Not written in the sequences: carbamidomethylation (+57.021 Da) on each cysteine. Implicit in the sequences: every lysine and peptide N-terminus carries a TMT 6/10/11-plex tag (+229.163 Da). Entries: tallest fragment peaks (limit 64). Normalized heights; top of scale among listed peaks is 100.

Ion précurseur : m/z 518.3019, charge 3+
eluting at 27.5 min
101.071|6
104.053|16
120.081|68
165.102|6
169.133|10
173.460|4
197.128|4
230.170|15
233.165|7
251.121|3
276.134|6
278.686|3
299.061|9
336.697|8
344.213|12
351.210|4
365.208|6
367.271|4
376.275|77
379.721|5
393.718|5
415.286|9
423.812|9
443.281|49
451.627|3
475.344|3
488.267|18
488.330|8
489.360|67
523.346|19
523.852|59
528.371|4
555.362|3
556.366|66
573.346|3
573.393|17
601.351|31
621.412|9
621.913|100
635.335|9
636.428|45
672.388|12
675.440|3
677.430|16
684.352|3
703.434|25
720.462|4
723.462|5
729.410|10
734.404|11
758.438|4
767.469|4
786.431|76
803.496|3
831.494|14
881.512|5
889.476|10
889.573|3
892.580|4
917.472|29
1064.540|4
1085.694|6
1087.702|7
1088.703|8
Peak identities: 376.28 = y1 +K, 489.36 = y2 +L, 636.43 = y3 +F, 767.47 = y4 +M, 881.51 = y6 +GG, 344.21 = b1 +N, 488.27 = b3 +SG, 601.35 = b4 +I, 672.39 = b5 +A, 729.41 = b6 +G, 786.43 = b7 +G, 917.47 = b8 +M, 1064.54 = b9 +F, 758.44 = a7, 889.48 = a8, 104.05 = imm(M), 120.08 = imm(F), 230.17 = tag ion
Peptide matches:
1. NSGIAGGMFLK, probability 99%
Modified residues: only the fixed ones; Elemental formula: C64[13C]8H119N15[15N]2O18S; Calculated monoisotopic mass: 1551.8849 Da; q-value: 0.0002; Protein: EF-hand domain-containing family member C2 (EFHC2, Q5JST6); Location: 473-483; Observed mass: 1551.884 Da

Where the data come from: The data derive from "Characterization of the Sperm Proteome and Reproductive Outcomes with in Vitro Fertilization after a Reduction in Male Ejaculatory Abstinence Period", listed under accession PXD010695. The sample was taken from Homo sapiens. Conditions of this sample: material: sperm from semen; clinical group: normal. Digestion enzyme: trypsin. Instrument: Orbitrap Fusion (fragmentation by HCD).